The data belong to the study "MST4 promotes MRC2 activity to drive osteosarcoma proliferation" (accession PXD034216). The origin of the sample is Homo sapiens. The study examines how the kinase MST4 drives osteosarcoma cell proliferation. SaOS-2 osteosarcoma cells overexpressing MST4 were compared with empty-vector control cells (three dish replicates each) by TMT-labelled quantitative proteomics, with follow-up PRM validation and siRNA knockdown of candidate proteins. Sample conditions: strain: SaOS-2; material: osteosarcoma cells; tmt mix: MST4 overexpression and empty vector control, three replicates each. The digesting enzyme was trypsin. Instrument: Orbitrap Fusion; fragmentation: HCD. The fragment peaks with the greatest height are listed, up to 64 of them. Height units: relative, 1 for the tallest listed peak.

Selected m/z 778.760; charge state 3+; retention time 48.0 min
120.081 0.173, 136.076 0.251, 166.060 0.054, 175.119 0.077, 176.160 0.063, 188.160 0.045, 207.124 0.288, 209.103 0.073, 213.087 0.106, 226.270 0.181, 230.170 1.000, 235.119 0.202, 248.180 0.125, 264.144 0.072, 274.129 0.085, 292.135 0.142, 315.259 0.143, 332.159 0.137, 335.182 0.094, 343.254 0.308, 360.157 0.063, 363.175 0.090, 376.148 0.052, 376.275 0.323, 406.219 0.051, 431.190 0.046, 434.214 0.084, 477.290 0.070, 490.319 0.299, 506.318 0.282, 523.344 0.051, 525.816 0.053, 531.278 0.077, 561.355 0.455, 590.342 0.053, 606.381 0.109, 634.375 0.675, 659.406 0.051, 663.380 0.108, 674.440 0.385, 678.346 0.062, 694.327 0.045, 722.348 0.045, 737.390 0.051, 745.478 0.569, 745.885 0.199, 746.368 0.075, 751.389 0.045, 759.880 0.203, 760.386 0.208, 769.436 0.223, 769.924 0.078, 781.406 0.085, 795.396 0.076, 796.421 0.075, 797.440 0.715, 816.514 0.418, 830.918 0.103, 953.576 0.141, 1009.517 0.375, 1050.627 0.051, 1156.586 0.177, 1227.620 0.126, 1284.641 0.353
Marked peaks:
y1 +K(tmt): 376.275
y2 +N: 490.319
y3 +A: 561.355
y4 +L: 674.440
y5 +A: 745.478
y6 +A: 816.514
y7 +H: 953.576
y7++: 477.290
y8 +P: 1050.627
y8++: 525.816
y11++ +FAG: 663.380
b1 +(tmt)-L: 343.254
b2 +Y: 506.318
b3 +Q: 634.375
b4 +Y: 797.440
b6 +PN(deam): 1009.517
b7 +F: 1156.586
b8 +A: 1227.620
b9 +G: 1284.641
b11++ +PH: 759.880
b12++ +A: 795.396
b13++ +A: 830.918
a1: 315.259
a3: 606.381
internal PH-CO: 207.124
internal HA: 209.103
internal PN(deam): 213.087
internal PH: 235.119
internal PN(deam)F: 360.157
internal AGPH: 363.175
internal YPN(deam): 376.148
internal PN(deam)FA: 431.190
Imm-F: 120.081
Imm-Y: 136.076
whole tag: 230.170
b11++ isotope: 760.386
Potential peptides: {"(tmt)-LYQYPN(deam)FAGPHAALANK(tmt)": "98%"}
Modified residues: a TMT 6/10/11-plex tag on the N-terminus, deamidation on N6 and a TMT 6/10/11-plex tag on K17; Chemical formula: C104[13C]8H166N24[15N]2O28; Matched intensity: 79%; Cleavages seen: 15 of 16; Taxon: Homo sapiens; Measured neutral mass: 2333.258 Da; Residues whose order the peaks leave open: P5-N6